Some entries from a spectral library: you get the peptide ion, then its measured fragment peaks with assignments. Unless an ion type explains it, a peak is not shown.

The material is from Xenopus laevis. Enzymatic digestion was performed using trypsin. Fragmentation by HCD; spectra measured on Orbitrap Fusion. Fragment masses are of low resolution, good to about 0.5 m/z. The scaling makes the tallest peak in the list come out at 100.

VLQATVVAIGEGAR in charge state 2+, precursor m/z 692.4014
[175.1, 10%] y1
[185.1, 45%] a2
[213.2, 27%] b2
[303.2, 16%] y3
[341.1, 50%] b3
[489.2, 40%] y5
[490.3, 16%] y5 iso1
[495.3, 12%] b5-H2O
[513.3, 10%] b5
[594.3, 10%] b6-H2O
[602.3, 32%] y6
[673.3, 75%] y7
[674.3, 35%] y7 iso1
[683.5, 12%] p-H2O 2+
[772.4, 100%] y8
[773.3, 47%] y8 iso1
[871.4, 51%] y9
[872.5, 34%] y9 iso1
[972.5, 66%] y10
[973.5, 51%] y10 iso1
[1025.6, 10%] y11-H2O
[1043.5, 76%] y11
[1044.5, 52%] y11 iso1
[1154.6, 17%] y12-NH3
[1171.6, 36%] y12
[1172.6, 32%] y12 iso1
Conf.: near certain, 99%

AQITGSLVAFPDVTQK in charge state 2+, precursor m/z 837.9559
[129.2, 57%] y1-H2O
[147.2, 28%] y1
[183.1, 29%] b2-NH3
[200.1, 100%] b2
[376.1, 26%] y3
[558.3, 31%] b6
[687.3, 96%] y6
[688.5, 48%] y6 iso1
[770.5, 29%] b8
[834.5, 36%] y7
[905.4, 70%] y8
[906.5, 52%] y8 iso1
[987.5, 30%] y9-NH3
[1004.6, 41%] y9
[1117.6, 26%] y10
[1261.6, 27%] y12
Conf.: near certain, 99%